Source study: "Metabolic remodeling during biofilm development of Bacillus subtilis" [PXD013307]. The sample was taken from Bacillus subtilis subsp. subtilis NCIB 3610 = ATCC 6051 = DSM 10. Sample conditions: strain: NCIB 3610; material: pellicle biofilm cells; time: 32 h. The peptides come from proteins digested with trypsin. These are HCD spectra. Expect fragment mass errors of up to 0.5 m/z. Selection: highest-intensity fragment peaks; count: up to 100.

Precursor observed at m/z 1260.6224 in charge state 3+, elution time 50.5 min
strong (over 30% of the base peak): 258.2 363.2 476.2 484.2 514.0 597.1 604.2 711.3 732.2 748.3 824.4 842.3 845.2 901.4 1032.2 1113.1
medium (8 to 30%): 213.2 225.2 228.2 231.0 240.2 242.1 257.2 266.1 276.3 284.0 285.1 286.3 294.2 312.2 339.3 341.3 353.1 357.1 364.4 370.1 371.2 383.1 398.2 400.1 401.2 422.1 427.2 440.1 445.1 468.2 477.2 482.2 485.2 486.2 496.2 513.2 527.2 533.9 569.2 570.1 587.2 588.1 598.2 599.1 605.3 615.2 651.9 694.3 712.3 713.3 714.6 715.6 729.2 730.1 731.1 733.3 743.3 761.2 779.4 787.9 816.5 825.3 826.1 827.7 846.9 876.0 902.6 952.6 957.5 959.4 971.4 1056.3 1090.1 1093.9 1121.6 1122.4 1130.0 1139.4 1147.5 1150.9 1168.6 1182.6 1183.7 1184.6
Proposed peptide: ETVDGLNIKPDGTYVDC[+57.0215]TLGGAGHSTYLLQQLSEK (99%)
Intensity explained: 37%; Cleavages seen: 14 of 34; From protein: Ribosomal RNA small subunit methyltransferase H (rsmH, Q07876); Protein positions: 11-45; Organism: Bacillus subtilis; Measured neutral mass: 3778.845 Da; Order not fixed by the main ion series: E1-T2, V3-D4, G5-L6, K9-D11, G12-D16, C17-T18, L19-T26, Y27-L29, E34-K35
Fragment assignments: 231.0 b2, 276.3 y2, 363.2 y3, 445.1 b4, 476.2 y4, 477.2 y4 M+1, 484.2 b5-H2O, 485.2 b5-H2O M+1, 587.2 y5-NH3 or a6, 604.2 y5, 615.2 b6, 711.3 b7-H2O, 712.3 b7-H2O M+1, 729.2 b7, 730.1 b7 M+1, 732.2 y6, 733.3 y6 M+1, 824.4 b24+++ or b8-H2O, 842.3 b8, 845.2 y7 or y16++, 901.4 y17++, 1032.2 y19++, 1121.6 y9, 1122.4 y9 M+1, 1182.6 b11